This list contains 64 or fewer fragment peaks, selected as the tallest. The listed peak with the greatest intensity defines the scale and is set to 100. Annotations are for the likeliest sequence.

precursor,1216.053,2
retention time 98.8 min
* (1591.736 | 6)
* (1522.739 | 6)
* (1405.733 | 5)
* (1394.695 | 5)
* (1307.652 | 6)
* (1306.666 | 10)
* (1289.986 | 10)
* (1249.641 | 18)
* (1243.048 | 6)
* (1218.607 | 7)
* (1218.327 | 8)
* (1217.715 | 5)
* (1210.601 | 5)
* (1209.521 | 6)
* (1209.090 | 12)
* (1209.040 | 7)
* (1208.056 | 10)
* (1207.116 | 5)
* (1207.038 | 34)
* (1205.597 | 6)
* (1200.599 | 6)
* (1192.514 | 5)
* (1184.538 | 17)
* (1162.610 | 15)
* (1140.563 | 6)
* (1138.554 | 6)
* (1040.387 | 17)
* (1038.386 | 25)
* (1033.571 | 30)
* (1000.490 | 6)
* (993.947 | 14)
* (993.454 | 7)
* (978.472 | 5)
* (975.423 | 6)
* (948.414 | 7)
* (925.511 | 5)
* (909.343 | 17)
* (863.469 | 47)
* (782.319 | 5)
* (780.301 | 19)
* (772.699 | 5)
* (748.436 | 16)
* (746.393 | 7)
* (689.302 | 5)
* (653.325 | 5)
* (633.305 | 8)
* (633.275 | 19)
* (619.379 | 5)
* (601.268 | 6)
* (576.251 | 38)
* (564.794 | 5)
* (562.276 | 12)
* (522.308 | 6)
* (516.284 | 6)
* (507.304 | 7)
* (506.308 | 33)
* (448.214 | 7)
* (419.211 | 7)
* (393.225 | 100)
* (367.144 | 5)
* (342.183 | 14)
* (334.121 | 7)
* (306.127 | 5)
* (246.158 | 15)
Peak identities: 246.158 = y2 +AR, 393.225 = y3 +F, 506.308 = y4 +I, 748.436 = y6 +EL, 863.469 = y7 +D, 1033.571 = y9 +GL, 1162.610 = y10 +E, 1249.641 = y11 +S, 1306.666 = y12 +G, 1522.739 = y14 +ES, 780.301 = b6, 909.343 = b7 +E, 1038.386 = b8 +E, 1207.038 = p-H2O++
Proposed peptide: [Formyl]-FC[Propionamide]LEGMEESGSEGLDELIFAR (prob. 85%)
Theoretical neutral mass: 2430.0719 Da | Intensity explained: 49% | Bonds covered: 12 of 20 | Protein: Cytosolic non-specific dipeptidase (CNDP2, Q96KP4) | Location: 160-180 | Precursor neutral mass: 2430.091 Da | Order taken from the database: F1-M6, G13-L14, E16-L17, A20-R21

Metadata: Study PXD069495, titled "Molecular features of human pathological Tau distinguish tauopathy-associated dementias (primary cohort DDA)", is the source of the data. Organism(s): Homo sapiens. Sample conditions: material: cerebral cortex; clinical group: chronic traumatic encephalopathy; extract: sarkosyl-insoluble fraction. Proteins were subjected to digestion with trypsin. The instrument was timsTOF Pro.